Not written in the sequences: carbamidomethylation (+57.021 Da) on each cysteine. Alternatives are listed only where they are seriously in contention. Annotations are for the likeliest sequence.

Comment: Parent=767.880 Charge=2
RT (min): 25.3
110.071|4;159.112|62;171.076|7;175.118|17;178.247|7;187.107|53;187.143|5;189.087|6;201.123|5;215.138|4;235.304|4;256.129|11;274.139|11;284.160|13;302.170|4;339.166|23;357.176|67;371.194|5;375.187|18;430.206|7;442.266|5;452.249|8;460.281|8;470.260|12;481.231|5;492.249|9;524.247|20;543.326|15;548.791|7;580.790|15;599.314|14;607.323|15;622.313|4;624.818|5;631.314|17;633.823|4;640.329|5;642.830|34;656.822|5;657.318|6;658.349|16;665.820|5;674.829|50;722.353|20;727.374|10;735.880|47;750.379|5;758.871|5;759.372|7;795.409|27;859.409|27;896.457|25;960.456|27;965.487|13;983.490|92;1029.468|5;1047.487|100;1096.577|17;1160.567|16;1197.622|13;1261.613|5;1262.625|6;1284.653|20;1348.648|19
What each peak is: 175.12: y1, 607.32: y5, 722.35: y6, 859.41: y7, 430.21: y7^2, 960.46: y8, 1047.49: y9, 524.25: y9^2, 1160.57: y10, 580.79: y10^2, 1261.61: y11, 631.31: y11^2, 1348.65: y12, 674.83: y12^2, 187.11: b2, 274.14: b3, 375.19: b4, 543.33: y5-64, 658.35: y6-64, 795.41: y7-64, 896.46: y8-64, 983.49: y9-64, 1029.47: y9-18, 492.25: y9-64^2, 1096.58: y10-64, 548.79: y10-64^2, 1197.62: y11-64, 599.31: y11-64^2, 622.31: y11-18^2, 1284.65: y12-64, 642.83: y12-64^2, 665.82: y12-18^2, 256.13: b3-18, 357.18: b4-18, 470.26: b5-18, 159.11: a2, 735.88: p-64^2, 758.87: p-18^2, 759.37: p-17^2, 171.08: ST-18 internal, 187.14: TI-28 internal, 189.09: ST internal, 201.12: IS internal, 215.14: TI internal, 284.16: STI-18 internal, 302.17: STI internal, 110.07: imm(H), 1262.63: y11 isotope
What it could be:
  SVSTISTHDM(+15.99)ATLR, near certain
PTMs: oxidation on M10 | Matched intensity: 89% | Cleavages seen: 9 of 13 | Observed mass: 1533.745 Da | Order not fixed by the main ion series: S1-V2, M10-L13

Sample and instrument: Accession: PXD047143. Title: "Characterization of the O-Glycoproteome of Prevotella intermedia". The sample was sourced from Prevotella intermedia ATCC 25611 = DSM 20706. Experimental condition: strain: ATCC 25611. Protein cleavage by trypsin. The spectra were recorded on Orbitrap Fusion Lumos.